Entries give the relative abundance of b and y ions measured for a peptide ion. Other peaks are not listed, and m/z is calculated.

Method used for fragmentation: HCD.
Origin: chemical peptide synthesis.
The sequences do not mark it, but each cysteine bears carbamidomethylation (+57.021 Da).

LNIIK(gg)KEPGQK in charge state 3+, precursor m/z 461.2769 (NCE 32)
(147.113; 21) [y1]|(215.126; 4) [y4^2]|(228.134; 78) [b2]|(275.171; 5) [y2]
(332.193; 10) [y3]|(341.218; 11) [b3]|(343.695; 2) [y6^2]|(429.246; 100) [y4]
(464.764; 39) [y7^2]|(521.306; 60) [y8^2]|(558.288; 15) [y5]|(577.848; 44) [y9^2]
(634.870; 47) [y10^2]|(686.383; 42) [y6]|(928.521; 38) [y7]|(1041.605; 21) [y8]

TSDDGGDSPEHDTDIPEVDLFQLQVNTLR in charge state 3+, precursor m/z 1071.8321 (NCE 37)
(175.119; 39) [y1]|(189.087; 14) [b2]|(288.203; 14) [y2]|(389.251; 12) [y3]
(419.141; 5) [b4]|(503.294; 41) [y4]|(602.362; 44) [y5]|(715.253; 7) [b14^2]
(730.421; 85) [y6]|(771.795; 5) [b15^2]|(843.505; 89) [y7]|(961.338; 4) [b10]
(971.563; 100) [y8]|(1098.397; 9) [b11]|(1118.632; 87) [y9]|(1213.424; 8) [b12]
(1231.716; 30) [y10]|(1346.743; 43) [y11]|(1429.499; 58) [b14]|(1445.811; 15) [y12]
(1542.583; 40) [b15]|(1574.854; 4) [y13]|(1671.906; 19) [y14]

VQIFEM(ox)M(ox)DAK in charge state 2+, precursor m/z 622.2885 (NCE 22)
(147.113; 2) [y1]|(218.150; 5) [y2]|(228.134; 100) [b2]|(333.177; 1) [y3]
(341.218; 26) [b3]|(452.183; 2) [y7^2]|(480.212; 2) [y4]|(488.287; 4) [b4]
(508.725; 12) [y8^2]|(572.754; 14) [y9^2]|(617.329; 1) [b5]|(627.248; 7) [y5]
(756.290; 12) [y6]|(903.359; 38) [y7]|(1016.443; 54) [y8]|(1026.427; 1) [b8]

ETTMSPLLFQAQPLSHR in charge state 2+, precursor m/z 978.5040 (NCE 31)
(175.119; 15) [y1]|(231.098; 4) [b2]|(312.178; 11) [y2]|(332.145; 17) [b3]
(399.210; 15) [y3]|(463.186; 3) [b4]|(512.294; 2) [y4]|(542.288; 4) [y9^2]
(550.218; 8) [b5]|(598.830; 5) [y10^2]|(609.347; 74) [y5]|(647.271; 2) [b6]
(703.899; 38) [y12^2]|(737.405; 24) [y6]|(747.415; 12) [y13^2]|(760.355; 4) [b7]
(808.442; 41) [y7]|(863.459; 4) [y15^2]|(873.439; 4) [b8]|(936.501; 48) [y8]
(1083.569; 87) [y9]|(1196.653; 38) [y10]|(1309.738; 10) [y11]|(1406.790; 100) [y12]
(1493.822; 31) [y13]|(1624.863; 5) [y14]

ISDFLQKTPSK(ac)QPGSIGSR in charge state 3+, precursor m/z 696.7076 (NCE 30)
(175.119; 2) [y1]|(201.123; 9) [b2]|(316.150; 13) [b3]|(319.172; 7) [y3]
(337.185; 22) [y7^2]|(432.257; 3) [y4]|(463.219; 13) [b4]|(519.289; 5) [y5]
(576.310; 12) [y6]|(578.309; 16) [y11^2]|(628.833; 4) [y12^2]|(673.363; 100) [y7]
(692.881; 15) [y13^2]|(704.361; 3) [b6]|(708.380; 2) [b12^2]|(756.910; 13) [y14^2]
(801.421; 15) [y8]|(813.452; 14) [y15^2]|(886.986; 11) [y16^2]|(933.504; 8) [b8]
(944.500; 15) [y17^2]|(971.527; 4) [y9]|(988.016; 21) [y18^2]|(1058.559; 3) [y10]
(1117.589; 2) [b10]|(1155.612; 23) [y11]|(1256.659; 10) [y12]|(1287.694; 2) [b11]
(1384.754; 3) [y13]|(1415.753; 2) [b12]

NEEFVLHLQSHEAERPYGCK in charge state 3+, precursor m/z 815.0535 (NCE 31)
(147.113; 13) [y1]|(244.093; 64) [b2]|(364.165; 6) [y3]|(373.135; 49) [b3]
(520.204; 22) [b4]|(527.228; 6) [y4]|(619.272; 10) [b5]|(623.785; 8) [y10^2]
(624.281; 10) [y5]|(667.301; 10) [y11^2]|(731.331; 16) [y12^2]|(780.382; 21) [y6]
(787.873; 43) [y13^2]|(856.402; 100) [y14^2]|(909.425; 7) [y7]|(912.944; 82) [y15^2]
(962.478; 48) [y16^2]|(980.462; 32) [y8]|(1036.013; 53) [y17^2]|(1100.534; 53) [y18^2]
(1109.504; 20) [y9]|(1165.055; 7) [y19^2]|(1246.563; 15) [y10]|(1333.595; 31) [y11]
(1461.654; 30) [y12]|(1574.738; 16) [y13]